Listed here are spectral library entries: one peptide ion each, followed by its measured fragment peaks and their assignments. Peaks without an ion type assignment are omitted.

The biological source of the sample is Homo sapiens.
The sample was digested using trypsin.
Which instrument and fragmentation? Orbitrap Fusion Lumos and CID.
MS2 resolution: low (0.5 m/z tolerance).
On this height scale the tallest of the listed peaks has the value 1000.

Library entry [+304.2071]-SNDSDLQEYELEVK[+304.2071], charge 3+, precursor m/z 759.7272
#1 451.35	1000 = y1+
#2 532.43	50 = y2-H2O+
#3 550.47	501 = y2+
#4 551.44	77 = y2+ isotope
#5 597.29	108 = b8++
#6 621.43	25 = b3+
#7 678.84	141 = b9++
#8 679.47	321 = y3+
#9 680.46	41 = y3+ isotope
#10 743.37	381 = b10++
#11 792.39	111 = y4+
#12 793.53	40 = y4+ isotope
#13 799.92	454 = b11++
#14 823.48	19 = b5+
#15 864.47	928 = b12++
#16 913.95	893 = b13++
#17 921.66	41 = y5+
#18 922.56	20 = y5+ isotope
#19 936.51	75 = b6+
#20 937.45	20 = b6+ isotope
#21 1064.55	66 = b7+
#22 1065.60	39 = b7+ isotope
#23 1193.62	117 = b8+
#24 1194.52	38 = b8+ isotope
#25 1356.66	81 = b9+
#26 1357.65	34 = b9+ isotope
#27 1485.66	46 = b10+
#28 1486.71	27 = b10+ isotope
Posterior probability: 99%

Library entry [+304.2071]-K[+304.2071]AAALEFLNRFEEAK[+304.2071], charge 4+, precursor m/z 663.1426
#1 404.77	118 = b2++
#2 451.33	1000 = y1+
#3 475.84	159 = b4++
#4 522.33	202 = y2+
#5 596.97	291 = b6++
#6 651.35	372 = y3+
#7 652.16	126 = y3+ isotope
#8 655.99	122 = y8++
#9 729.40	237 = y9++
#10 793.96	129 = y10++
#11 850.53	125 = y11++
#12 957.46	181 = y14++
Posterior probability: 99%

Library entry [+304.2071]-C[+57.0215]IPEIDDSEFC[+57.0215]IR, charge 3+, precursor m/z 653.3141
#1 448.21	230 = y3+
#2 459.44	298 = b5++
#3 550.33	151 = a2+
#4 578.36	1000 = b2+
#5 579.34	327 = b2+ isotope
#6 595.30	338 = y4+
#7 617.84	289 = b8++
#8 682.66	403 = b9++
#9 690.92	117 = y11++
#10 724.34	129 = y5+
#11 804.47	408 = b4+
#12 805.55	224 = b4+ isotope
#13 892.89	239 = b12++
#14 917.47	161 = b5+
#15 1041.38	202 = y8+
#16 1042.42	140 = y8+ isotope
Posterior probability: 99%

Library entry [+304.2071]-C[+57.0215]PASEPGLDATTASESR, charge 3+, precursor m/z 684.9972
#1 262.15	152 = y2+
#2 391.23	156 = y3+
#3 465.26	158 = b1+
#4 478.26	567 = y4+
#5 549.33	307 = y5+
#6 558.87	242 = b8++
#7 602.92	1000 = y12++
#8 633.30	166 = b3+ or y6-NH3+
#9 650.26	260 = y6+
#10 651.62	409 = b10++
#11 667.36	735 = y13++
#12 743.91	343 = b12-H2O++
#13 751.36	184 = y7+
#14 779.45	941 = b13-H2O++
#15 788.47	177 = b13++
#16 822.40	155 = y8+
#17 831.87	271 = b14++
#18 849.48	986 = b5+
#19 850.43	363 = b5+ isotope
#20 937.49	197 = y9+
#21 1204.65	189 = y12+
Posterior probability: 99%

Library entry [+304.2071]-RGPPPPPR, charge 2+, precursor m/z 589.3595
#1 453.78	520 = b6++
#2 461.37	659 = b1+
#3 518.31	272 = b2+
#4 660.36	505 = y6+
#5 661.40	119 = y6+ isotope
#6 717.39	1000 = y7+
#7 718.38	179 = y7+ isotope
#8 809.52	119 = b5+
#9 1003.58	373 = b7+
#10 1004.64	166 = b7+ isotope
Posterior probability: 99%